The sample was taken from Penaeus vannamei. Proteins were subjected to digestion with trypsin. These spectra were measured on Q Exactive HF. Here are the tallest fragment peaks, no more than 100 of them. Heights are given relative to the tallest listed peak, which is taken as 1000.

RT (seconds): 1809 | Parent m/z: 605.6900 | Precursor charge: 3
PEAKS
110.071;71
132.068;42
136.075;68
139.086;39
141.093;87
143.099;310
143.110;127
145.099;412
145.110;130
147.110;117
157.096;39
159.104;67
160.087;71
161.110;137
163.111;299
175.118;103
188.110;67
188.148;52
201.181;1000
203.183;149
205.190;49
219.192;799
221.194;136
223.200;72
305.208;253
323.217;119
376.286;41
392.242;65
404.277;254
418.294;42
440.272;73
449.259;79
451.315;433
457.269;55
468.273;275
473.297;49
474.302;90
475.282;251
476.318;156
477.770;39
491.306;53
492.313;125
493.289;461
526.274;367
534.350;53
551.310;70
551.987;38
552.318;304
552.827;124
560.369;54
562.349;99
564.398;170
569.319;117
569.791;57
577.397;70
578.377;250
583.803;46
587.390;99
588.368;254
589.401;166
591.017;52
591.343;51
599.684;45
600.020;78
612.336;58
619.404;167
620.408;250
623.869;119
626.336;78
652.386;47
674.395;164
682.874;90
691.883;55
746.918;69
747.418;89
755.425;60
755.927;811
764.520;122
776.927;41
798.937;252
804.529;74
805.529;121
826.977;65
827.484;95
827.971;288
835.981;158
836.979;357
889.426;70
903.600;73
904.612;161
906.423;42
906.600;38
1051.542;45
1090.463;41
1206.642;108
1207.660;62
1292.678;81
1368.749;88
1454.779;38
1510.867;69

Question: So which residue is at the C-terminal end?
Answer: Lysine (K)

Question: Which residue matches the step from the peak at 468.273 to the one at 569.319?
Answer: The observed gap, 101.046, agrees with the residue mass of threonine (T), 101.048.

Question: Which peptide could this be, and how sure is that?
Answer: (+304.21)-YTPGRGDSILK(+304.21)
Probability: 0.99
Alternatives: none

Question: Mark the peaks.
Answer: y(1) 451.315; b(7)++ 526.274; b(1) 468.273; cleaved tag 305.208; y(2) 564.398; y(10)++ 674.395; y(4) 764.520; y(9)++ 623.869; b(2) 569.319; b(10)++ 682.874; precursor-H2O+++ isotope 600.020; b(9)++ 626.336; y(5)++ 440.272; b(2)-H2O 551.310; imm. Y 136.075; b(8)++ 569.791; precursor-H2O+++ 599.684; b(7) 1051.542

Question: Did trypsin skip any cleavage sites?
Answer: Yes, 1: after R5.

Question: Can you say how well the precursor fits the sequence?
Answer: Taking 605.6910 as the calculated m/z, the error equals -1.6 ppm.

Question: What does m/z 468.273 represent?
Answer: m/z 468.273 is assigned as b(1), that is, the first residue (Y), charge 1+.